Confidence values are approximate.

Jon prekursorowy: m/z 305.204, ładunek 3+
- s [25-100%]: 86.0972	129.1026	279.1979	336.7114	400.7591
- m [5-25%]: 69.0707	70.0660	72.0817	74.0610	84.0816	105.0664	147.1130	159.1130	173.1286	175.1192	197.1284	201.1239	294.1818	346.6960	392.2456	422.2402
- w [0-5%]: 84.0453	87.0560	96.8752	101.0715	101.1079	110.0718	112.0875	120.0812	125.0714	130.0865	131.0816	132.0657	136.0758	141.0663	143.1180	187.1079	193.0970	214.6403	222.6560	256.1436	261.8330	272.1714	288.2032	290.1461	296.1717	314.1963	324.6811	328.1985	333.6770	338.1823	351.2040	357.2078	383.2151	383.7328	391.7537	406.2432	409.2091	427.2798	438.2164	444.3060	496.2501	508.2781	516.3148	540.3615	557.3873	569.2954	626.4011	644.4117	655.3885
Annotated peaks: 175.1192 = y_1 +R, 444.3060 = y_3 +LR, 222.6560 = y_3++, 557.3873 = y_4 +I, 279.1979 = y_4++, 336.7114 = y_5++ +D, 400.7591 = y_6++ +K, 314.1963 = y_2-NH3, 427.2798 = y_3-NH3, 540.3615 = y_4-NH3, 655.3885 = y_5-NH3, 328.1985 = y_5-NH3++, 391.7537 = y_6-H2O++, 392.2456 = y_6-NH3++, 84.0816 = Imm-K-NH3, 86.0972 = Imm-L/I, 101.1079 = Imm-K, 112.0875 = Imm-R-NH3
Proposed peptide: IKDILRR
Chance of being right: 99%
Chemical formula: C40H76N14O10; Calculated mass: 912.5869 Da; Explained intensity: 58%; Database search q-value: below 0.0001; Order not shown by the fragments: L5-R6

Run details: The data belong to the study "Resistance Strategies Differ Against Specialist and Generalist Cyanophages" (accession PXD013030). Conditions of this sample: organism: Synechococcus; treatment: cyanophage infection. Enzyme: trypsin. Instrument used: Q Exactive. Fragmentation used: HCD.